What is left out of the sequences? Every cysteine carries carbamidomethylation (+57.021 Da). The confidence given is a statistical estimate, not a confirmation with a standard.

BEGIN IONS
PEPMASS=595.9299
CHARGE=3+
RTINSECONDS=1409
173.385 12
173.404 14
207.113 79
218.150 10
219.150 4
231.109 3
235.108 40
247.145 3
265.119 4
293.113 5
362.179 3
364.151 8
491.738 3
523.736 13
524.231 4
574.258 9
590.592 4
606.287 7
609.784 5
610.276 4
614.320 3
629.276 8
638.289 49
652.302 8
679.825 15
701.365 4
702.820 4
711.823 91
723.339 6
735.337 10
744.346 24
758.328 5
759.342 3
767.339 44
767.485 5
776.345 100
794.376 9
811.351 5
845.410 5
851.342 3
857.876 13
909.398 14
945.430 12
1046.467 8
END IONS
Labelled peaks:
- y2, 218.15
- y6, 652.30
- y7, 723.34
- y8, 794.38
- y9, 909.40
- y10, 1046.47
- y10++, 523.74
- y11++, 574.26
- y12++, 609.78
- y13++, 638.29
- y14++, 711.82
- y15++, 776.35
- y16++, 857.88
- b2, 235.11
- b3, 364.15
- y9-CH4SO, 845.41
- y10-CH4SO++, 491.74
- y13-CH4SO++, 606.29
- y13-H2O++, 629.28
- y14-CH4SO++, 679.83
- y14-H2O++, 702.82
- y15-CH4SO++, 744.35
- y15-H2O++, 767.34
- a2, 207.11
- internal YE-CO, 265.12
- internal YE, 293.11
Sequence: AYEFGATHDAASM[Oxidation]AEAK (0.99)
Elemental formula: C76H112N20O28S; Precursor mass error: +0.2 ppm; Share of listed intensity explained: 85%; Organism: Ferrimicrobium acidiphilum; Neutral mass: 1784.768 Da; Order not fixed by the main ion series: S12-E15, A16-K17

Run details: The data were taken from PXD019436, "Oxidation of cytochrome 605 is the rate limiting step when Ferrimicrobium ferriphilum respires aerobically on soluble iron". The sample material stems from Ferrimicrobium acidiphilum DSM 19497. Sample conditions: run type: fraction series; strain: DSM 19497; material: cells; fraction: basic reverse phase fraction 04. Proteins were subjected to digestion with trypsin. Data were collected with HCD fragmentation on Orbitrap Fusion.